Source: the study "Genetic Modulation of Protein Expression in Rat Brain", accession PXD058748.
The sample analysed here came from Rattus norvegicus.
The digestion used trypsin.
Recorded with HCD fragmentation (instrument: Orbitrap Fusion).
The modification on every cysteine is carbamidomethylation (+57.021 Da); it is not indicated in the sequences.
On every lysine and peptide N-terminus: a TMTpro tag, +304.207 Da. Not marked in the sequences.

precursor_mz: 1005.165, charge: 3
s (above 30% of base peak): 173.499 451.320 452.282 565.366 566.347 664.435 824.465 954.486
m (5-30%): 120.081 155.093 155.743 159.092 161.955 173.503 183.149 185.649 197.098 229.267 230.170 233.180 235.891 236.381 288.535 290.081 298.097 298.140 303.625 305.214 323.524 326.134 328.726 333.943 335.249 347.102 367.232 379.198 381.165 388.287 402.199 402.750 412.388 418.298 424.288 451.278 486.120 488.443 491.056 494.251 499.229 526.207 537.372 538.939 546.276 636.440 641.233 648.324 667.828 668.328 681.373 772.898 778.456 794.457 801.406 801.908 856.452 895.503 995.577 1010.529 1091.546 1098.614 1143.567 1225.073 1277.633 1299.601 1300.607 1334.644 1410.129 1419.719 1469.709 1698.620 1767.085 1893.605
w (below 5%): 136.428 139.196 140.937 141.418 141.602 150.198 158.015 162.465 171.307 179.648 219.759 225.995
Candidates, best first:
1) FLVCADCEIGPIGWHCLDDK: 99%
Modifications: only the fixed ones
Chemical formula: C121[13C]14H207N29[15N]4O38S3
Calculated mass: 3012.4793 Da
Explained intensity: 62%
Bond coverage: 17 of 19
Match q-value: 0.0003
Precursor neutral mass: 3012.473 Da
Peak annotations: 451.32 = y1; 566.35 = y2; 681.37 = y3; 794.46 = y4; 954.49 = y5; 1091.55 = y6; 546.28 = y6(2+); 1277.63 = y7; 1334.64 = y8; 667.83 = y8(2+); 772.90 = y10(2+); 801.41 = y11(2+); 1225.07 = y18(2+); 452.28 = b1; 565.37 = b2; 664.44 = b3; 824.47 = b4; 895.50 = b5; 1010.53 = b6; 1299.60 = b8; 1469.71 = b10; 424.29 = a1; 537.37 = a2; 636.44 = a3; 290.08 = int(CE); 298.10 = int(HC); 347.10 = int(CAD); 381.17 = int(GWH); 494.25 = int(IGWH); 526.21 = int(HCLD); 120.08 = imm(F); 159.09 = imm(W); 305.21 = intact tag; 668.33 = y8(2+) M+1; 801.91 = y11(2+) M+1; 1300.61 = b8 M+1